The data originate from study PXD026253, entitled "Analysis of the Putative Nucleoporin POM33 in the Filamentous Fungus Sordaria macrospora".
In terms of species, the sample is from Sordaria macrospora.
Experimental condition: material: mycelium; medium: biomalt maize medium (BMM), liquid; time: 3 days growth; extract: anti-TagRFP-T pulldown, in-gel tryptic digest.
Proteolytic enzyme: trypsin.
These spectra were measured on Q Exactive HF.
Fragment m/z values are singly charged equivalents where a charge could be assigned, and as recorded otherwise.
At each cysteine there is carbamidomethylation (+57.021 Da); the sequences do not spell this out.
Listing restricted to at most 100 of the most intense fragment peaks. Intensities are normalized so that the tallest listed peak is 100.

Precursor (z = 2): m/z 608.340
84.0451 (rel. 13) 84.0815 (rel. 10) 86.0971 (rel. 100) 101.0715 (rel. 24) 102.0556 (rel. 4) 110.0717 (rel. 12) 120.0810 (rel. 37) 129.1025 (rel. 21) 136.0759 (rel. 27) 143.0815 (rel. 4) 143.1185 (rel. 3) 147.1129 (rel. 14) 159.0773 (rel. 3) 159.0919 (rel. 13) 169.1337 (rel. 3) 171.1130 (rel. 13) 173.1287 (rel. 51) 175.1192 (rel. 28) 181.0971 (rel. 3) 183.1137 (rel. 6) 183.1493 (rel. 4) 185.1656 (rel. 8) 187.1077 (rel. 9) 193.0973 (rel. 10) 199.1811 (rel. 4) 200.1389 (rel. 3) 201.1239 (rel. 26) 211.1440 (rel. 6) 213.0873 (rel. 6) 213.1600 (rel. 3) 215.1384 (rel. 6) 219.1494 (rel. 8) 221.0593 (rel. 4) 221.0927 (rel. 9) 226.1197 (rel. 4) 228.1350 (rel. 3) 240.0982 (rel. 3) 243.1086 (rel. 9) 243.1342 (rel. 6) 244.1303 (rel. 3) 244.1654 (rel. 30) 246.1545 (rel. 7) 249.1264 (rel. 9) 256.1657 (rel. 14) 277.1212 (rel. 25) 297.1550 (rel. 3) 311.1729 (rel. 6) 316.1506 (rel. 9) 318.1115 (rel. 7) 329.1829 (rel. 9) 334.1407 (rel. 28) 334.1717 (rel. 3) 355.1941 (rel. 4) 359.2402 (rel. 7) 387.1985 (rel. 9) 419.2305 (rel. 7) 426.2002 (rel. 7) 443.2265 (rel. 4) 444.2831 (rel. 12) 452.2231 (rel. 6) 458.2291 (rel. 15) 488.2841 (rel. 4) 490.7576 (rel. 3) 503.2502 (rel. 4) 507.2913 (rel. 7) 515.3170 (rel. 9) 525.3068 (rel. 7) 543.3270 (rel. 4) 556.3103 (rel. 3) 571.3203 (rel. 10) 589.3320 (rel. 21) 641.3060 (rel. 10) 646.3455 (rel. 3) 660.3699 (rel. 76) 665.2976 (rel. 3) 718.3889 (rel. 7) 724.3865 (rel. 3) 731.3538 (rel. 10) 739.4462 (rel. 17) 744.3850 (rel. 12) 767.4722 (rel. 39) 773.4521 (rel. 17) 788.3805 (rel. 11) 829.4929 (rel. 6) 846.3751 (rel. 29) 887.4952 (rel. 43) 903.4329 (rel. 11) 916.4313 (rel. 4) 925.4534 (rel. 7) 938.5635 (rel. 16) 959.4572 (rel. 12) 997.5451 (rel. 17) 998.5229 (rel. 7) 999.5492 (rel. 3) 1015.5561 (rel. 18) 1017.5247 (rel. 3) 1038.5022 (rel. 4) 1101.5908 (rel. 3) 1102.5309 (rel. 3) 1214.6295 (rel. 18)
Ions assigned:
y1 +R	175.1192
y2 +A	246.1545
y3 +L	359.2402
y4 +E	488.2841
y5 +T	589.3320
y6 +A	660.3699
y7 +I	773.4521
y8 +N	887.4952
y9 +Q	1015.5561
b2 +SL	201.1239
b3 +Q	329.1829
b4 +N	443.2265
b5 +I	556.3103
y5-H2O	571.3203
y9-H2O	997.5451
y9-NH3	998.5229
b2-H2O	183.1137
b3-H2O	311.1729
b4-NH3	426.2002
a2	173.1287
imm E-H2O	84.0451
imm L/I	86.0971
imm Q	101.0715
imm E	102.0556
Possible sequences: {"SLQNIATELAR": "confident, 99%"}
Mods: none; Calculated mass: 1214.6619 Da; Taxon: Sordaria macrospora; Measured neutral mass: 1214.665 Da; Stretches of unproven order: S1-L2